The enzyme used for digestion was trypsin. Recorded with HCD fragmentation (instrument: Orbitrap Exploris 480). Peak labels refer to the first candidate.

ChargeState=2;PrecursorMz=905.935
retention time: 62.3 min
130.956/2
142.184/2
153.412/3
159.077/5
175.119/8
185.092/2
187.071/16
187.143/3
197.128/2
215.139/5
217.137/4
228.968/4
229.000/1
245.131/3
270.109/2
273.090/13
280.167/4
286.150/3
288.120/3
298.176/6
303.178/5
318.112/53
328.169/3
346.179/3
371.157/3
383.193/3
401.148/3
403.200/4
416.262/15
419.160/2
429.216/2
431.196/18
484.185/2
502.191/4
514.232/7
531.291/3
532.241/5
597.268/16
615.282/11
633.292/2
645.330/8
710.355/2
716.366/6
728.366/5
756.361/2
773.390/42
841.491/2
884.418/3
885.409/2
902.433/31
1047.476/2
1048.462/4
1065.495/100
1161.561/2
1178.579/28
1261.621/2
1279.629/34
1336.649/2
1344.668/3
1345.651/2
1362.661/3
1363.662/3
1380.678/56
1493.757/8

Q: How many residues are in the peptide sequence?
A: Number of residues: 16.

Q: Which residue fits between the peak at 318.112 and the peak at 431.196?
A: The separation is 113.084, consistent with leucine or isoleucine (L/I) at residue mass 113.084.

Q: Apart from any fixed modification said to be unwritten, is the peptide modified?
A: Nope.

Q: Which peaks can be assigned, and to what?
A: 159.08 = a2; 175.12 = y1; 187.07 = b2; 187.14 = internal IT-28; 197.13 = internal IT-18; 215.14 = internal IT; 217.14 = internal MI-28; 245.13 = internal MI; 286.15 = y2-17; 303.18 = y2; 318.11 = b3; 328.17 = internal MIT-18; 346.18 = internal MIT; 403.20 = a4; 416.26 = y3; 431.20 = b4; 514.23 = b5-18; 531.29 = y4; 532.24 = b5; 615.28 = b6-18; 633.29 = b6; 645.33 = y5; 716.37 = y6; 728.37 = b7-18; 756.36 = y7-17; 773.39 = y7; 884.42 = y8-18; 885.41 = y8-17; 902.43 = y8; 1047.48 = y9-18; 1048.46 = y9-17; 1065.50 = y9; 1161.56 = y10-17; 1178.58 = y10; 1261.62 = y11-18; 1279.63 = y11; 1362.66 = y12-18; 1363.66 = y12-18 iso1; 1380.68 = y12; 1493.76 = y13

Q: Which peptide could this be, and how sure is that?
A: DAMITTIYEGANDIQR
Certainty: confident, 99%

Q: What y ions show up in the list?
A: y1, y2, y3, y4, y5, y6, y7, y8, y9, y10, y11, y12 and y13.

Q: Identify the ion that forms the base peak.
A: m/z 1065.495 is y9: the last 9 residues (YEGANDIQR), charge 1+.

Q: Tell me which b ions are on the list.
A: b2, b3, b4, b5 and b6.